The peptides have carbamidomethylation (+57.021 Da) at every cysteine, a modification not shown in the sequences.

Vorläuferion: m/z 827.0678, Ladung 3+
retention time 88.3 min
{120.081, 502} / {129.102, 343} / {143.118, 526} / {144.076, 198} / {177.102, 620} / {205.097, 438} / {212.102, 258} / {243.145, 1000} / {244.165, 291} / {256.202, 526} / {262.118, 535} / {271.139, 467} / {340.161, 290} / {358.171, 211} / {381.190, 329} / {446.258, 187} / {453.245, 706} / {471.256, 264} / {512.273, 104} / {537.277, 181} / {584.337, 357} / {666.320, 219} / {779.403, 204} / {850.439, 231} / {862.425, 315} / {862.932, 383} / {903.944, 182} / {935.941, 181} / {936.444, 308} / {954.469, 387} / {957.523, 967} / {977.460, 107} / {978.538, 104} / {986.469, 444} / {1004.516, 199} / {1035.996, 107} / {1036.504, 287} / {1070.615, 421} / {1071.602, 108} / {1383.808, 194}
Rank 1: GFGFVTM[Oxidation]STIEEADKAIETFNR 99%
PTMs: oxidation on M7
Formula: C109H167N27O37S
Calculated mass: 2478.1737 Da
Error: +3.2 ppm
Intensity explained: 40%
Cleavages seen: 11 of 21
Fragment ions: 537.277: y4 | 666.320: y5 | 779.403: y6 | 850.439: y7 | 978.538: y8 | 862.425: y15(2+) | 935.941: y16(2+) | 986.469: y17(2+) | 1035.996: y18(2+) | 205.097: b2 | 262.118: b3 | 903.944: y16-64(2+) | 954.469: y17-64(2+) | 977.460: y17-18(2+) | 177.102: a2 | 120.081: immonium F | 862.932: y15(2+) isotope | 936.444: y16(2+) isotope

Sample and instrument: Source organism: Triticum aestivum. Protease: trypsin. The mass spectrometer used for acquisition was Orbitrap Fusion.